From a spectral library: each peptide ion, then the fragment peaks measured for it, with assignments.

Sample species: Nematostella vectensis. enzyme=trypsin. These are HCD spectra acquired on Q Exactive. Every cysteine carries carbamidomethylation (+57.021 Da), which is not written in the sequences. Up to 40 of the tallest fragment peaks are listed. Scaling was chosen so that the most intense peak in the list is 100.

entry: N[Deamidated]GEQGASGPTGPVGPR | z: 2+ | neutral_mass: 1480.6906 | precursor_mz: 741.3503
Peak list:
[1205.488,3]
[1052.549,31] [y12]
[995.523,11] [y11]
[924.489,36] [y10]
[867.422,3]
[837.457,27] [y9]
[780.435,19] [y8]
[708.341,9]
[708.008,11]
[701.416,3]
[692.838,3]
[692.344,2]
[605.266,8]
[582.337,9] [y6]
[581.800,6] [y13-H2O++]
[557.336,10]
[556.282,11]
[547.283,3]
[525.315,2] [y5]
[430.155,6] [b4]
[412.145,5] [b4-H2O]
[341.110,2]
[329.194,10] [y3]
[319.124,5]
[302.098,14] [b3]
[284.088,10] [b3-H2O]
[272.172,100] [y2]
[258.145,6]
[256.092,3]
[255.145,3] [y2-NH3]
[240.097,7]
[187.071,2] [internal-GE]
[185.128,3]
[175.119,13] [y1]
[173.055,5] [b2]
[147.112,8]
[136.075,8]
[130.086,7]
[129.103,14]
[102.055,6] [imm. E]
Confidence in the match: 0.98

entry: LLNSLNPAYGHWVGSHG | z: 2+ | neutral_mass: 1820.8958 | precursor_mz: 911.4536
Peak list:
[1378.620,20]
[1281.584,37] [y12]
[1263.593,26]
[1167.532,100] [y11]
[1103.569,19]
[999.435,18] [y9]
[990.484,67]
[889.434,19]
[836.378,21] [y8]
[811.384,14]
[798.370,10] [y15++]
[779.358,13] [y7]
[776.354,35]
[762.448,17]
[712.318,11] [internal-PAYGHW]
[661.325,31]
[649.368,29]
[642.303,29] [y6]
[529.242,15]
[520.326,17]
[489.277,14]
[456.222,18] [y5]
[428.249,21] [b4]
[410.238,20] [b4-H2O]
[357.150,17] [y4]
[343.161,10]
[341.218,11] [b3]
[331.125,18]
[315.166,28] [internal-LNS]
[297.155,16] [internal-LNS-H2O]
[296.197,11]
[267.108,10]
[262.151,10]
[228.134,22] [internal-LN]
[227.175,25] [b2]
[217.082,15]
[213.099,16] [y2]
[202.082,13] [internal-NS]
[199.180,21] [a2]
[129.102,11]
Confidence in the match: 0.99

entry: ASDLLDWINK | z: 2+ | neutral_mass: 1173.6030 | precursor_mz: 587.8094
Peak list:
[1017.535,11]
[1016.546,15] [y8]
[901.516,13] [y7]
[788.429,45] [y6]
[675.346,48] [y5]
[560.320,34] [y4]
[528.281,10] [internal-LLDW]
[475.224,18]
[457.213,25]
[415.198,19] [internal-LDW]
[387.187,21] [b4]
[374.240,22] [y3]
[359.193,18] [a4]
[346.179,12]
[344.181,45]
[328.169,15]
[326.170,13]
[302.113,17] [internal-DW]
[274.103,75] [b3]
[261.156,64] [y2]
[256.093,63] [b3-H2O]
[245.132,44]
[231.098,36]
[229.118,17] [internal-DL]
[227.175,12] [internal-LL]
[217.137,30]
[215.138,14]
[201.123,26] [internal-DL-CO]
[159.091,19] [imm. W]
[159.076,37] [b2]
[147.113,20] [y1]
[141.066,19] [b2-H2O]
[131.082,38] [a2]
[129.102,35] [y1-H2O]
[120.081,18]
[113.071,11]
[104.053,12]
[86.097,100] [imm. L/I]
[84.082,16] [imm. K-NH3]
[83.061,13]
Confidence in the match: 0.99

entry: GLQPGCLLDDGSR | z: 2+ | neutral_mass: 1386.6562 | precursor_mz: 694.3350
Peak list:
[1089.499,100] [y10]
[1071.514,6]
[992.440,13] [y9]
[935.424,6] [y8]
[850.502,6]
[775.396,17] [y7]
[745.341,7]
[737.418,6]
[662.311,17] [y6]
[616.288,7]
[600.277,24] [y11-H2O++]
[549.227,17] [y5]
[545.253,53] [y10++]
[488.249,6]
[438.273,7]
[434.200,17] [y4]
[325.188,8]
[319.172,27] [y3]
[315.112,8] [internal-PGC]
[299.171,15] [b3]
[244.165,9]
[242.150,15] [internal-LQ]
[229.118,6] [internal-LD]
[201.123,7] [internal-LD-CO]
[188.139,7]
[175.119,11] [y1]
[172.071,8]
[171.149,8]
[171.113,41] [b2]
[147.112,8]
[147.077,8]
[143.118,52] [a2]
[136.076,27]
[133.043,6] [imm. C(cam)]
[130.086,7]
[129.102,35]
[120.081,15]
[110.071,8]
[102.056,6]
[101.071,83] [imm. Q]
Confidence in the match: 0.99

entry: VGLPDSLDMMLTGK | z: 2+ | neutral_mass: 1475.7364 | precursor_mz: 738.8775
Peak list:
[1207.569,58] [y11]
[1163.605,17]
[1110.517,27] [y10]
[1035.545,37]
[995.489,36] [y9]
[920.523,18]
[908.455,13] [y8]
[807.438,31]
[795.373,31] [y7]
[680.346,19] [y6]
[678.396,13]
[604.288,100] [y11++]
[595.281,21] [y11-H2O++]
[573.301,11]
[565.309,13]
[549.307,11] [y5]
[528.229,14] [internal-PDSLD]
[418.267,10] [y4]
[357.177,13]
[338.181,9]
[305.182,25] [y3]
[300.120,18] [internal-PDS]
[296.196,11]
[270.182,12] [b3]
[242.150,11]
[229.119,10] [internal-LD]
[215.139,10] [internal-LT]
[213.087,35] [internal-PD]
[204.134,19] [y2]
[201.123,20] [internal-SL]
[185.092,20] [internal-PD-CO]
[175.119,12]
[173.129,15] [internal-SL-CO]
[159.092,9]
[157.097,20] [b2]
[147.112,10] [y1]
[136.076,16]
[129.102,23] [a2]
[120.081,22]
[110.072,9]
Confidence in the match: 0.99